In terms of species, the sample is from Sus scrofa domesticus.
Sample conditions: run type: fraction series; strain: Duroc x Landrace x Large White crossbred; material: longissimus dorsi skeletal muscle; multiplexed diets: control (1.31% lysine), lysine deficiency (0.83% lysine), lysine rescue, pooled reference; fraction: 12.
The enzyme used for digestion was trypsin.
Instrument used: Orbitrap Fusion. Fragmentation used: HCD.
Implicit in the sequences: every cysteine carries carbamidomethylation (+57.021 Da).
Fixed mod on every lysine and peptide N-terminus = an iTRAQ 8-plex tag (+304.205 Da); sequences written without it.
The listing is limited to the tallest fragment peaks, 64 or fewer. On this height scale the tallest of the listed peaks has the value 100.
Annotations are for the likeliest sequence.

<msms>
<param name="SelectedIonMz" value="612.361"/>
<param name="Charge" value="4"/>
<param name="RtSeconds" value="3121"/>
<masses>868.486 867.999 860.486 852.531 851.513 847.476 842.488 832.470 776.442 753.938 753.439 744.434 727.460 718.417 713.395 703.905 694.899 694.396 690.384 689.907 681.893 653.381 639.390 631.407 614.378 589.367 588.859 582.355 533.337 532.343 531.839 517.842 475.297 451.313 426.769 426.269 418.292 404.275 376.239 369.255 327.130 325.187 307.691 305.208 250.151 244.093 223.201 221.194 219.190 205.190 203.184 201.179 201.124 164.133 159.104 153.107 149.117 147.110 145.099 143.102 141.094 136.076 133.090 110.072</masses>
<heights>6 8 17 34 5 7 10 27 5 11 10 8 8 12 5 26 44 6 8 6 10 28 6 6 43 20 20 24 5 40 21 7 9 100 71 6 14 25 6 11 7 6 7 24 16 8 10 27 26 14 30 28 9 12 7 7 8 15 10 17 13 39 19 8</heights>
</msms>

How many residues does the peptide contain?
It has 13 residues.

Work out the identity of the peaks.
ion	m/z
y1	451.31
b2^2	426.77
b7-H2O^2	694.90
y2	614.38
imm Y	136.08
b2	852.53
b6^2	653.38
b7^2	703.91
b4^2	531.84
b5^2	588.86
b10^2	860.49
b8^2 isotope	753.94
b1^2	369.26
y4	842.49
b8^2	753.44
b3^2	475.30
internal TV	201.12
y3	727.46
internal NE	244.09
b8-H2O^2	744.43
y2^2	307.69
internal PLN	325.19

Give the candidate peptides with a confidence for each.
KDPLNETVVDLYK, secure